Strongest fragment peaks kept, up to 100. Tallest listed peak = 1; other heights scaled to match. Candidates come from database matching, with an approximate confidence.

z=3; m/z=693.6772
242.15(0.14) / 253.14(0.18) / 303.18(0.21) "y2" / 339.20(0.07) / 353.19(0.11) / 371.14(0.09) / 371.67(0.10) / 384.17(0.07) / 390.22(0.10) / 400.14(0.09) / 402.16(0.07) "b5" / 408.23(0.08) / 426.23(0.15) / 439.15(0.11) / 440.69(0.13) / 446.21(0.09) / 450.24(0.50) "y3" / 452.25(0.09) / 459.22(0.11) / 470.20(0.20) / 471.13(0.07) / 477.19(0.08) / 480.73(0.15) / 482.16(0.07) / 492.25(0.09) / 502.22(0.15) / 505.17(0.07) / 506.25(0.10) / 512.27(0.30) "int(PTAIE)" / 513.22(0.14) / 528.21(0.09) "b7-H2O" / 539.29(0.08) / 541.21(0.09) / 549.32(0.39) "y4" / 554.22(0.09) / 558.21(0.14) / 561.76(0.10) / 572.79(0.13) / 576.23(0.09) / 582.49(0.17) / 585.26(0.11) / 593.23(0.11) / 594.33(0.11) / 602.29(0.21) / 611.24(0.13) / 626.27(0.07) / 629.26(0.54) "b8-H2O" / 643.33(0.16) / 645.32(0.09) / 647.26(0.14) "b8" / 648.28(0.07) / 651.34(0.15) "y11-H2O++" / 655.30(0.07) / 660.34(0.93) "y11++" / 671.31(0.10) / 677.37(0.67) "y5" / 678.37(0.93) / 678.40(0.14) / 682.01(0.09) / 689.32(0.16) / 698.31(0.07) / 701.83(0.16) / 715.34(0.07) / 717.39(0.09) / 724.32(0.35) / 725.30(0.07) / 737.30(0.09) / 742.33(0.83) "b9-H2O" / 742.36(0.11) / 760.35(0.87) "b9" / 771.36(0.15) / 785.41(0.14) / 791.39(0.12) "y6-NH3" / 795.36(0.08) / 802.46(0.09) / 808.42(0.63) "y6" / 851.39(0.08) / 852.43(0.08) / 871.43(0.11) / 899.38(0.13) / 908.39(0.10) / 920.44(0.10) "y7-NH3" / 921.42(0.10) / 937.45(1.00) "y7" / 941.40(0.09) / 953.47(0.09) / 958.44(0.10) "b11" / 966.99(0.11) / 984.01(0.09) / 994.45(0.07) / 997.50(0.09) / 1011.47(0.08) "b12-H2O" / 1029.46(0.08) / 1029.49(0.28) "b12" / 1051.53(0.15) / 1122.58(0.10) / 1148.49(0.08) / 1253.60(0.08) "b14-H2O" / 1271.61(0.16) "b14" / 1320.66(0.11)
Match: ASAGDGSTIPTAIEMQVFQR
P(correct): 0.99
Next best: -
Theoretical neutral mass: 2078.0103 Da
Precursor error: -0.2 ppm
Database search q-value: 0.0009
Species: Flavobacterium johnsoniae

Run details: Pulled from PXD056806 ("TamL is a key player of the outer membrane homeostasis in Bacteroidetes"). The sample derives from Flavobacterium johnsoniae. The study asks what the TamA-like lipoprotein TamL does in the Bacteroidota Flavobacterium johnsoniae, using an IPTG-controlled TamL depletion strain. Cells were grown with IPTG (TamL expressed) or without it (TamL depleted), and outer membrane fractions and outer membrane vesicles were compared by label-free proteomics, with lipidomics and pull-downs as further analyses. Recorded for this sample: medium: CYE medium. Peptides were generated by digestion with trypsin. The spectra were recorded on timsTOF Pro.